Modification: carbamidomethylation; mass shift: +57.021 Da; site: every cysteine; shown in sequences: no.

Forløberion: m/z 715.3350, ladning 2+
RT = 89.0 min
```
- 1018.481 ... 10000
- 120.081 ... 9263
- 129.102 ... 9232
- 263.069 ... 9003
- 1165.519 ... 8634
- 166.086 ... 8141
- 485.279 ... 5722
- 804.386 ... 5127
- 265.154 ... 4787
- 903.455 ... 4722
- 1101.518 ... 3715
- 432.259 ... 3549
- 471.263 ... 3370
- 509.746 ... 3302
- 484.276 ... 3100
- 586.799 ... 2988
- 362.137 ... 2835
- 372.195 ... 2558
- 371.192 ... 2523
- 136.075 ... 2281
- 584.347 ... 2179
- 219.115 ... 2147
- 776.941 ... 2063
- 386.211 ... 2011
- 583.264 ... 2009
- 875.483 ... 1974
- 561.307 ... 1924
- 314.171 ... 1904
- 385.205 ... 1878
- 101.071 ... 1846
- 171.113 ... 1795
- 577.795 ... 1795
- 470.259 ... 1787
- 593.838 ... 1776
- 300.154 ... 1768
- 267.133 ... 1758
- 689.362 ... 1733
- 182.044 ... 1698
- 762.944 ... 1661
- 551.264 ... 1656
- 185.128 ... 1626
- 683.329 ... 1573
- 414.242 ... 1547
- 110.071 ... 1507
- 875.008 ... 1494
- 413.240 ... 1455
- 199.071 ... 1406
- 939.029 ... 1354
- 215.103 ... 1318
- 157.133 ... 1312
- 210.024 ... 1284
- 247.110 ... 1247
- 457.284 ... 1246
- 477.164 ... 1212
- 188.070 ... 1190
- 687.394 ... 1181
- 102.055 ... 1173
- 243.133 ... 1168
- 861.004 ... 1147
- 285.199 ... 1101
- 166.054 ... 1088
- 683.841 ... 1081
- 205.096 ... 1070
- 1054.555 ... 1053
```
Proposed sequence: KFGVEQDVDM[Oxidation]VF, probability 99%
Elemental formula: C64H96N14O21S; Monoisotopic mass: 1428.6595 Da; Precursor error: -2.8 ppm; Intensity explained: 43%; Bonds covered: 8 of 11; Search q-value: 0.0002; Protein match: Pyruvate kinase PKM (PKM, P14618); Protein positions: 230-241; Species: Homo sapiens; Observed mass: 1428.655 Da; Stretches of unproven order: K1-V4
Peak labels:
1018.481 → b9
120.081 → imm F
1165.519 → b10
166.086 → y1
804.386 → b7
265.154 → y2
903.455 → b8
1101.518 → b10-CH4SO
432.259 → b4
509.746 → b9(2+)
362.137 → int. VDM[Oxidation]
583.264 → b10(2+)
561.307 → b5
101.071 → imm Q
689.362 → b6
477.164 → int. DVDM[Oxidation]
102.055 → imm E

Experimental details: The sample is from Homo sapiens. Sample conditions: material: prefrontal cortex, sarkosyl-insoluble filament extract; clinical group: FTLD-TDP type C; extract: sarkosyl-insoluble, chymotrypsin digest; fraction: 2. Protease for the digest: chymotrypsin. Fragmentation by HCD; spectra measured on Q Exactive Plus.